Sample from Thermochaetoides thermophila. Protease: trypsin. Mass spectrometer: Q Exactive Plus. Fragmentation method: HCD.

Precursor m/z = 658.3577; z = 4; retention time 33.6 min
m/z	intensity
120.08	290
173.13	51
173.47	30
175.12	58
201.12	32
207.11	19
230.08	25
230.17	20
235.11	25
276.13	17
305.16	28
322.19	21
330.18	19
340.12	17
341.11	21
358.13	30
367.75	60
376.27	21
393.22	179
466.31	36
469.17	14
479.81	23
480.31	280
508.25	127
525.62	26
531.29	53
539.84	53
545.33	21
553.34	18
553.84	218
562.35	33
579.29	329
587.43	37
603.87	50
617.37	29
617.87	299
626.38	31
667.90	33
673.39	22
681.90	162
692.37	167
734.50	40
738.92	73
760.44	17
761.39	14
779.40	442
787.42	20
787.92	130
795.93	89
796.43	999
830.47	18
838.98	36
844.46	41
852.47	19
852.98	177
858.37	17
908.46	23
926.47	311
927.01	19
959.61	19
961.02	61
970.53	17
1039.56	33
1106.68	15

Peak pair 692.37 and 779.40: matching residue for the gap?
Spacing 87.03 -> serine (S), residue mass 87.03.

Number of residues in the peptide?
Number of residues: 18.

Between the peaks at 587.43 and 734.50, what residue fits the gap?
Observed 147.07, residue mass 147.07, matched to phenylalanine (F).

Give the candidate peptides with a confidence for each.
1. [TMT6plex]-K[TMT6plex]FPQFQQNDLFSLADAFR - 99%

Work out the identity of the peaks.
{"y1": 175.12, "y2": 322.19, "y3": 393.22, "y4": 508.25, "y5": 579.29, "y6": 692.37, "y7": 779.40, "y8": 926.47, "y9": 1039.56, "b1": 587.43, "b2": 734.50, "b2^2+": 367.75, "b4": 959.61, "b4^2+": 480.31, "b5": 1106.68, "b5^2+": 553.84, "b6^2+": 617.87, "b7^2+": 681.90, "b8^2+": 738.92, "b9^2+": 796.43, "b10^2+": 852.98, "y2-NH3": 305.16, "y7-H2O": 761.39, "y8-H2O": 908.46, "b5-NH3^2+": 545.33, "b7-NH3^2+": 673.39, "b9-H2O^2+": 787.42, "b9-NH3^2+": 787.92, "b10-NH3^2+": 844.46, "b12-H2O^2+": 961.02, "internal SL-CO": 173.13, "internal SL": 201.12, "internal FS-CO": 207.11, "internal ND": 230.08, "internal FS": 235.11, "internal QF": 276.13, "internal QND": 358.13, "immonium F": 120.08, "intact tag": 230.17}

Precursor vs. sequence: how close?
That is an error of -1.6 ppm, since the calculated m/z is 658.3587.

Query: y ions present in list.
y1, y2, y3, y4, y5, y6, y7, y8 and y9.